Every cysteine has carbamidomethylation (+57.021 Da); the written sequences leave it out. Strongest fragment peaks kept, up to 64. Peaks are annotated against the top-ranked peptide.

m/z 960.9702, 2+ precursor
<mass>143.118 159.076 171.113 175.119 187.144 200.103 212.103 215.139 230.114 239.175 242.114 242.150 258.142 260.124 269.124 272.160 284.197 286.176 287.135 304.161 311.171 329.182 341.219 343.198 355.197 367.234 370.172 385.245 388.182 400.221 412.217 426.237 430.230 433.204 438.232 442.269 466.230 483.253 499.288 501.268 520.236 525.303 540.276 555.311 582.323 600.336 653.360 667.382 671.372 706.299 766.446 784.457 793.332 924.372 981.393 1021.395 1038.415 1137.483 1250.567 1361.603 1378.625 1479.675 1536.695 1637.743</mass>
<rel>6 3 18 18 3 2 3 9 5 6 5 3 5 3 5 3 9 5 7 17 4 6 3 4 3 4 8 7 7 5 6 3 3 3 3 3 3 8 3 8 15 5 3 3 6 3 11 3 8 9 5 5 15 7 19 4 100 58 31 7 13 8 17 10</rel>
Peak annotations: 175.12 -> y1, 304.16 -> y2, 433.20 -> y3, 520.24 -> y4, 706.30 -> y6, 793.33 -> y7, 924.37 -> y8, 981.39 -> y9, 1038.42 -> y10, 1137.48 -> y11, 1250.57 -> y12, 1378.63 -> y13, 1479.68 -> y14, 1536.70 -> y15, 1637.74 -> y16, 171.11 -> b2, 284.20 -> b3, 385.25 -> b4, 442.27 -> b5, 671.37 -> b7, 784.46 -> b8, 287.14 -> y2-NH3, 1021.40 -> y10-NH3, 1361.60 -> y13-NH3, 367.23 -> b4-H2O, 525.30 -> b6-H2O, 653.36 -> b7-H2O, 766.45 -> b8-H2O, 143.12 -> a2, 159.08 -> internal TG, 187.14 -> internal IT-CO, 212.10 -> internal TQ-H2O, 215.14 -> internal IT, 230.11 -> internal TQ, 242.11 -> internal TGT-H2O, 242.15 -> internal QL, 260.12 -> internal TGT, 272.16 -> internal ITG, 286.18 -> internal AIT, 341.22 -> internal QLV, 343.20 -> internal TQL, 388.18 -> internal TGTQ, 400.22 -> internal GTQL
Ranked matches: {"VAITGTQLVGGMSGESEER": "99%"}
Formula: C78H133N23O31S; Monoisotopic mass: 1919.9259 Da; Matched intensity: 84%

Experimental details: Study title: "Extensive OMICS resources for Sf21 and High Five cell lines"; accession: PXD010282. Species listed for the study: Spodoptera frugiperda and Trichoplusia ni. Sample conditions: strain: Sf21; material: cells; extract: tryptic peptides, high pH reversed-phase prefractionated; method: MaxQuant Andromeda peak list, HCD FTMS. Digestion of the proteins employed trypsin. Multiply charged fragments may be listed at their singly charged m/z, since the data were charge-deconvoluted.